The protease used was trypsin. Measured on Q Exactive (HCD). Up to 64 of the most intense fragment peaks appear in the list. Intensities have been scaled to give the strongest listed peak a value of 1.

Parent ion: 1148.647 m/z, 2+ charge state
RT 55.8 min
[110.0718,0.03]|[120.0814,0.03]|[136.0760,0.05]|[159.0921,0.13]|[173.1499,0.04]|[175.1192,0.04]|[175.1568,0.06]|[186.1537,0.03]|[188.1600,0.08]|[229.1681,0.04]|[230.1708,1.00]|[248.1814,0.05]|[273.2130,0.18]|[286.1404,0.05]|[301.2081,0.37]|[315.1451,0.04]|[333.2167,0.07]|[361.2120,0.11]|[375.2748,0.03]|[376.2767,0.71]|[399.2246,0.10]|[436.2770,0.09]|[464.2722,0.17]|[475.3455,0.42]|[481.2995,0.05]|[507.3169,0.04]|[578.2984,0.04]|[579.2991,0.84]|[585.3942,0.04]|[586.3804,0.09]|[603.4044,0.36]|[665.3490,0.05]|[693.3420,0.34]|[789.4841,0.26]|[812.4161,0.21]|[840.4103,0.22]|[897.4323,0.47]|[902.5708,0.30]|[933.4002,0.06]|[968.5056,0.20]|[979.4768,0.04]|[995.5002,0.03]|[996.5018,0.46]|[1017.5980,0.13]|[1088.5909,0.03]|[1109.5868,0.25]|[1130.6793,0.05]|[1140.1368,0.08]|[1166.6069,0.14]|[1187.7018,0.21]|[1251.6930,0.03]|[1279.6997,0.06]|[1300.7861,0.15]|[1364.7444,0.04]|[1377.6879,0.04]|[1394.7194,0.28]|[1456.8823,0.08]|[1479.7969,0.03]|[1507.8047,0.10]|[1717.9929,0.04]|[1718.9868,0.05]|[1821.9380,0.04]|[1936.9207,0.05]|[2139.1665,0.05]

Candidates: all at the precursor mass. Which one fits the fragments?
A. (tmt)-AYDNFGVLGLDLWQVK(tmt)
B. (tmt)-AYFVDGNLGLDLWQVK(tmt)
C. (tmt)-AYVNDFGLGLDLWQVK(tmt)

Option A, (tmt)-AYDNFGVLGLDLWQVK(tmt).

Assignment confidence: 99%
Peak assignments: {"imm. F": 120.08, "imm. Y": 136.08, "imm. W": 159.09, "tag ion": 230.17, "a1": 273.21, "int GLD": 286.14, "b1": 301.21, "int WQ": 315.15, "y1": 376.28, "int LGLD": 399.22, "a2": 436.28, "b2": 464.27, "y2": 475.35, "b3": 579.30, "y3-H2O": 585.39, "y3-NH3": 586.38, "y3": 603.40, "a4": 665.35, "b4": 693.34, "y4": 789.48, "a5": 812.42, "b5": 840.41, "b6": 897.43, "y5": 902.57, "a7": 968.51, "b7-NH3": 979.48, "b7": 996.50, "y6": 1017.60, "b8": 1109.59, "y7": 1130.68, "p-NH3++": 1140.14, "b9": 1166.61, "y8": 1187.70, "a10": 1251.69, "b10": 1279.70, "y9": 1300.79, "b11-NH3": 1377.69, "b11": 1394.72, "y11": 1456.88, "b12": 1507.80, "y13": 1717.99, "y13 isotope": 1718.99, "b14": 1821.94}